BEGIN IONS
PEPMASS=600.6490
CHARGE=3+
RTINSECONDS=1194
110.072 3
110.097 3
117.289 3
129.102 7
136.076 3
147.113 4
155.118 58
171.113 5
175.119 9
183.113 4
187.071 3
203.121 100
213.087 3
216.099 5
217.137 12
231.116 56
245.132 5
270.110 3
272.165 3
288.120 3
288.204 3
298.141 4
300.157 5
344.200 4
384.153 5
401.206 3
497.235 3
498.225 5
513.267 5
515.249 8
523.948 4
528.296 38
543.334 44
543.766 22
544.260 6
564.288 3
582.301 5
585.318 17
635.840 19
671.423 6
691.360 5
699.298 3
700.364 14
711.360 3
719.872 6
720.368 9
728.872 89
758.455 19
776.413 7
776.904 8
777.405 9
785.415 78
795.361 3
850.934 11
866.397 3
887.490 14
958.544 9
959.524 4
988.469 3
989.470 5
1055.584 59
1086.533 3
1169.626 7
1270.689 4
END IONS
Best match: VMLGETNPAESKPGTIR
Confidence in the match: secure, 99%
Other contenders: -
Theoretical neutral mass: 1798.9247 Da | Precursor error: +0.2 ppm | Explained intensity: 75% | Bond coverage: 14 of 16 | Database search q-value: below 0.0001 | Order taken from the database: P13-T15
Assigned peaks: a2 = 203.121 | y14++ = 728.872 | y15++ = 785.415 | y10 = 1055.584 | b2 = 231.116 | y10++ = 528.296 | y12++ = 635.840 | y7 = 758.455 | y11++ = 585.318 | y13++ = 700.364 | y8 = 887.490 | internal ML-CO = 217.137 | y16++ = 850.934 | y14-NH3++ = 720.368 | y9 = 958.544 | y1 = 175.119 | y15-NH3++ isotope = 777.405 | y15-NH3++ = 776.904 | y11 = 1169.626 | y15-H2O++ = 776.413 | y14-H2O++ = 719.872 | y6 = 671.423 | internal LGE = 300.157 | internal PAESK = 513.267 | internal TN = 216.099 | y13-H2O++ = 691.360 | internal ML = 245.132 | internal LG = 171.113 | internal PAE = 298.141 | y12 = 1270.689 | y15+++ = 523.948 | b3 = 344.200 | internal GE = 187.071 | y2 = 288.204 | internal LGET = 401.206 | internal GET = 288.120 | y5++ = 272.165 | internal GET-H2O = 270.110

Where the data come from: Organism: Scophthalmus maximus. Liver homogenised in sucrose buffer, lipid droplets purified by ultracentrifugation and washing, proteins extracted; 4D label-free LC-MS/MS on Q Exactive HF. Sample conditions: material: liver lipid droplets; time: 48 hours post-injection; treatment: PBS injection (control). Proteolysis was carried out with trypsin. Instrument = Q Exactive HF; fragmentation = HCD.